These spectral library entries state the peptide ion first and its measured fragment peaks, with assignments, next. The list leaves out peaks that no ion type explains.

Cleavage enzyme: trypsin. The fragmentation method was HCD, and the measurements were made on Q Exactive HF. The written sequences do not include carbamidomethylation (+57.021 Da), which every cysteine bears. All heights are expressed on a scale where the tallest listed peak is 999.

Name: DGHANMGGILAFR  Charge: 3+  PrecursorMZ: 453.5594
104.053 252 imm M
110.072 243 imm H
120.081 324 imm F
157.134 103 int LA-CO
158.092 117 y1-NH3+
175.119 455 y1+
185.128 87 int LA
191.118 102 int AF-CO
195.087 37 int GH
219.112 71 int AF
228.135 36 int GGI
253.658 66 y4++
292.104 44 b3-H2O+
305.161 189 y2-NH3+
310.115 278 b3+
322.187 270 y2+
376.199 86 y3-NH3+
381.151 190 b4+
393.224 830 y3+
489.280 43 y4-NH3+
495.195 288 b5+
506.308 999 y4+
619.387 70 y5+
626.234 86 b6+
676.415 160 y6+
683.253 88 b7+
712.281 65 a8+
722.265 54 b8-H2O+
723.252 119 b8-NH3+
733.434 137 y7+
740.278 515 b8+
825.365 65 a9+
853.360 118 b9+
Probability: 99%